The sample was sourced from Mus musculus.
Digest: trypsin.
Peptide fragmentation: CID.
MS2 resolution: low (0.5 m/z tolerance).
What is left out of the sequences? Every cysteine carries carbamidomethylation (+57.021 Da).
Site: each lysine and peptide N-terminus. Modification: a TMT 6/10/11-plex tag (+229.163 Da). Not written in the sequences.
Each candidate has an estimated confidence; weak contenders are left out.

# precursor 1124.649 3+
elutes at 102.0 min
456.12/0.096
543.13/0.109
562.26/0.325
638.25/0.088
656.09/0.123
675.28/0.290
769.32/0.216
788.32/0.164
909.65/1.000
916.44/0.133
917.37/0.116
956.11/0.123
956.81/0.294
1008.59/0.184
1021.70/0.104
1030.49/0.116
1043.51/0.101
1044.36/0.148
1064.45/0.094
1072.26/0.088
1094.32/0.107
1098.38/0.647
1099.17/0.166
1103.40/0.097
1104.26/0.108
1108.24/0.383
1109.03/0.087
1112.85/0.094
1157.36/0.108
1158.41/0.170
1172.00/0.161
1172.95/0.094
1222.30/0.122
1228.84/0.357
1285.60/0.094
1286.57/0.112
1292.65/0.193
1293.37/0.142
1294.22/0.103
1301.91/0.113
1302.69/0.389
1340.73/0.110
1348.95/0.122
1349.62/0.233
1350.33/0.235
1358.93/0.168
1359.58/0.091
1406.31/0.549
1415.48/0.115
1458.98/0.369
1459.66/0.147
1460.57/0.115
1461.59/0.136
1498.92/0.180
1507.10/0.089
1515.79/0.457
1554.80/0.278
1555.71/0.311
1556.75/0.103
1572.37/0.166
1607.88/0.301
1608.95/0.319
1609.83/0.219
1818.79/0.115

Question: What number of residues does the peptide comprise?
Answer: The peptide is 23 residues long.

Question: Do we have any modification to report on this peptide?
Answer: No.

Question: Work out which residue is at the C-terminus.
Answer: K = lysine.

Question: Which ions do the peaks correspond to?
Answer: y2 +WK = 562.26, y3 +L = 675.28, y4 +I = 788.32, y5 +Q = 916.44, y8 +QQL = 1285.60, y11 +PTA = 1554.80, y12^2+ +K = 956.81, y14^2+ +SE = 1064.45, y17^2+ +NNS = 1222.30, y18^2+ +C = 1302.69, y19^2+ +I = 1358.93, y20^2+ +L = 1415.48, y21^2+ +S = 1458.98, y22^2+ +L = 1515.79, b2 +IL = 456.12, b3 +S = 543.13, b7 = 1043.51, b12^2+ = 909.65, b14^2+ +PT = 1008.59, b15^2+ +A = 1044.36, b17^2+ +QQ = 1172.00, b18^2+ +L = 1228.84, b19^2+ +Q = 1292.65, b22^2+ +ILW = 1498.92, b4-H2O or y12^3+ = 638.25, y15^2+ or b16^2+ = 1108.24, b8 or y7 = 1157.36, b20^2+ or y19-H2O^2+ = 1349.62, y11 13C = 1555.71

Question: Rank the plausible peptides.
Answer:
* ILSLICNNSSEKPTAQQLQILWK 99%

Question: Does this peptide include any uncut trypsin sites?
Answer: No, none.

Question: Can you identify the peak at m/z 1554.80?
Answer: Ion: y11. m/z: 1554.80. Corresponds to the last 11 residues (PTAQQLQILWK), charge 1+.

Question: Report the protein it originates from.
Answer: Phospholipase A-2-activating protein (Plaa, P27612), residues 579 to 601.